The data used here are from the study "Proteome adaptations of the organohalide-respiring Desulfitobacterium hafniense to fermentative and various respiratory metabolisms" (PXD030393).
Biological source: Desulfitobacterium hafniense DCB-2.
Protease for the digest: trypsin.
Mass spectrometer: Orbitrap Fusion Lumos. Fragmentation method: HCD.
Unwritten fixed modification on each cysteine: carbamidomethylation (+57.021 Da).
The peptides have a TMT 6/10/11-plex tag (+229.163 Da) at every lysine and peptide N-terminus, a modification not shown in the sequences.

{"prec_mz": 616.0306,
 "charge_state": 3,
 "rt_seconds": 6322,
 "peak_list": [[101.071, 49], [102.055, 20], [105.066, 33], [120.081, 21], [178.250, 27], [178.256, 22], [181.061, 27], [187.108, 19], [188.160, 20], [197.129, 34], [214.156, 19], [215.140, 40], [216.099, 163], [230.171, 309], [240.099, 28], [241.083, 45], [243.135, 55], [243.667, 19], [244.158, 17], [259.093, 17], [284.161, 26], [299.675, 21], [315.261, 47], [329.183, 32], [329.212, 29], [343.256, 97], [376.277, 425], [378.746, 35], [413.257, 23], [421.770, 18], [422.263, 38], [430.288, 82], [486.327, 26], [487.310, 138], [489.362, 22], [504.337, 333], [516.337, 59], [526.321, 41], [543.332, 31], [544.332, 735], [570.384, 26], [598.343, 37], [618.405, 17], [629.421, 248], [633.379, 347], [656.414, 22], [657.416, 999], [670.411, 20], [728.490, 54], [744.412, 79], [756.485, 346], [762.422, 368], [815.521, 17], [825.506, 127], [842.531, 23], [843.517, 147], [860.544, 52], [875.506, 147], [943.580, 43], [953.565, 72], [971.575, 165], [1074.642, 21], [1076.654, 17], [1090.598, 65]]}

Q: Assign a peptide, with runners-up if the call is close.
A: ISNLVSQLEEQK (prob. 99%)

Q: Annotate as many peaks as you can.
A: 657.416 (b4), 544.332 (b3), 376.277 (y1), 762.422 (y4), 633.379 (y3), 756.485 (b5), 504.337 (y2), 230.171 (whole tag), 629.421 (a4), 971.575 (b7), 216.099 (internal SQ), 875.506 (y5), 843.517 (b6), 487.310 (y2-NH3), 825.506 (b6-H2O), 343.256 (b1), 430.288 (b2), 744.412 (y4-H2O), 953.565 (b7-H2O), 1090.598 (y7), 516.337 (a3), 243.135 (internal LE), 728.490 (a5), 101.071 (Q immonium), 315.261 (a1), 241.083 (internal EE-H2O), 943.580 (a7), 526.321 (b3-H2O), 215.140 (internal LE-CO), 329.183 (internal SQL), 486.327 (y2-H2O), 102.055 (E immonium), 187.108 (internal VS), 815.521 (a6), 244.158 (y2-NH3++), 259.093 (internal EE)

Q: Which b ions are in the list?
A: b1, b2, b3, b4, b5, b6 and b7.